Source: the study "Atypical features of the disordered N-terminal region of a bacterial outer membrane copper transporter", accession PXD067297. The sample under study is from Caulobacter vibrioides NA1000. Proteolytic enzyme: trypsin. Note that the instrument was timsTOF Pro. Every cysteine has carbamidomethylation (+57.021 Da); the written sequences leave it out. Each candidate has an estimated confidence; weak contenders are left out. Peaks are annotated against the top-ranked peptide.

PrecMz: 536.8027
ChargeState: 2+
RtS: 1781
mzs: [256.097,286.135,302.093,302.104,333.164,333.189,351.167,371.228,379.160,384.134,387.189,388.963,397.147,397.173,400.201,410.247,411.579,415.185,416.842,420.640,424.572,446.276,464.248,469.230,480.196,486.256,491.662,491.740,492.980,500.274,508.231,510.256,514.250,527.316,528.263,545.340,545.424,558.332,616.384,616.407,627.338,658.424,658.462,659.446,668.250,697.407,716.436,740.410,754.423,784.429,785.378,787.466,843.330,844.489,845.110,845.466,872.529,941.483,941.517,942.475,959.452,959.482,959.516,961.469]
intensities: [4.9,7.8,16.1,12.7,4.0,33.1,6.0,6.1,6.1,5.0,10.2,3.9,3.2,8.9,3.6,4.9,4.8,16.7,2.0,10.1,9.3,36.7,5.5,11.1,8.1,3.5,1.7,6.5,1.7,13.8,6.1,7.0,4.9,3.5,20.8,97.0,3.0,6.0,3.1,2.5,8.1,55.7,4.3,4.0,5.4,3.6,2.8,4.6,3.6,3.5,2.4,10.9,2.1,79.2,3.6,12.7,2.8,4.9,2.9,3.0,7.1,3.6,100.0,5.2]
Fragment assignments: 333.189 [y3 +TGR] | 446.276 [y4 +I] | 545.340 [y5 +V] | 658.424 [y6 +I] | 787.466 [y7 +E] | 844.489 [y8 +G] | 959.516 [y9 +D] | 286.135 [b3 +IDG] | 415.185 [b4 +E] | 528.263 [b5 +I] | 627.338 [b6 +V] | 740.410 [b7 +I] | 941.517 [y9-H2O] | 942.475 [y9-NH3] | 397.173 [b4-H2O] | 510.256 [b5-H2O] | 387.189 [a4] | 500.274 [a5] | 371.228 [internal-VITG]
Sequences that fit:
1. IDGEIVITGR (confident)
Calculated mass: 1071.5924 Da; Error: -1.5 ppm; Cleavages seen: 7 of 9; Protein's organism: Caulobacter vibrioides; Neutral mass: 1071.591 Da